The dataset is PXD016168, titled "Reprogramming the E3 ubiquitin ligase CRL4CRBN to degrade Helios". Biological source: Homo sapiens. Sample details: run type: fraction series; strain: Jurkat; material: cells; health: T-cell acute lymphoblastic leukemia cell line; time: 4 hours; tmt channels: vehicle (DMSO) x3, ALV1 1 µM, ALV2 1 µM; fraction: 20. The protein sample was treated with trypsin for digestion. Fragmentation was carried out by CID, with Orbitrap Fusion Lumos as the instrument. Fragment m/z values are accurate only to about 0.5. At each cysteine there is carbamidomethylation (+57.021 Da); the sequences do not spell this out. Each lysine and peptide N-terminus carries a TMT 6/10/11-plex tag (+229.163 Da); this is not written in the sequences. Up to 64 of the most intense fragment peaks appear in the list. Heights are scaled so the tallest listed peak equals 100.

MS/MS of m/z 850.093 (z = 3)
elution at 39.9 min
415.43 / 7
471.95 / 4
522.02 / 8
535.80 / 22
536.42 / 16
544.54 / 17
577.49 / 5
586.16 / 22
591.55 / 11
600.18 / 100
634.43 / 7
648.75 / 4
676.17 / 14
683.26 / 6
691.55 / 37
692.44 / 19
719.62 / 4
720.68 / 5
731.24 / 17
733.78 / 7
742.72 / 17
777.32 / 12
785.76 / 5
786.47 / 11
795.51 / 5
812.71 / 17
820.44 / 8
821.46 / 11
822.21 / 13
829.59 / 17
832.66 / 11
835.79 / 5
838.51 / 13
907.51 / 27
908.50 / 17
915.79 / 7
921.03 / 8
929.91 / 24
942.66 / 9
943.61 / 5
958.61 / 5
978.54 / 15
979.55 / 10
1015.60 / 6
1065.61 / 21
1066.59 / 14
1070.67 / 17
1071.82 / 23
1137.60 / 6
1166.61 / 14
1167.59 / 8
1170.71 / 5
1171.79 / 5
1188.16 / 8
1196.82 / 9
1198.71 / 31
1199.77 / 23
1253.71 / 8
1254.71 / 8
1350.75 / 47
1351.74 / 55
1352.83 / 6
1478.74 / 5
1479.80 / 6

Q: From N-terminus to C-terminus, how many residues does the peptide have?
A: Residues: 22.

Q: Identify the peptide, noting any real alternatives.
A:
#1 REEGQLQQPSTSASEGGGLMTR (prob. 99%)

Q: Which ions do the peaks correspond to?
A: 600.18 b8 2+ | 1350.75 y14 | 691.55 y7 | 1198.71 b8 | 907.51 y9 | 929.91 b15 2+ | 1199.77 b8 M+1 | 1071.82 b19 2+ | 535.80 b7 2+ | 1065.61 y11 | 692.44 y7 M+1 | 742.72 b11 2+ | 1070.67 b7 | 908.50 y9 M+1 | 812.71 b13-H2O 2+ | 829.59 b5 | 978.54 y10 | 1166.61 y12 | 1066.59 y11 M+1 | 676.17 y14 2+ | 821.46 b13 2+ | 979.55 y10 M+1 | 942.66 b6 | 1167.59 y12 M+1 | 1253.71 y13 | 820.44 y8 | 634.43 y6 | 415.43 b5 2+ | 1479.80 y15 M+1 | 577.49 y5 | 1478.74 y15 | 943.61 b6 M+1 | 1170.71 a8 | 471.95 b6 2+

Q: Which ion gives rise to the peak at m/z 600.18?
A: m/z 600.18 is assigned as b8 2+, that is, the first 8 residues (REEGQLQQ), charge 2+.

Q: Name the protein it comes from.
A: Probable E3 ubiquitin-protein ligase HERC1 (HERC1, Q15751), residues 1467 to 1488.

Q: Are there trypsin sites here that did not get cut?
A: Cleavage did not occur after R1; the total is 1.

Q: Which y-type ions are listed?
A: y5, y6, y7, y8, y9, y10, y11, y12, y13, y14 and y15.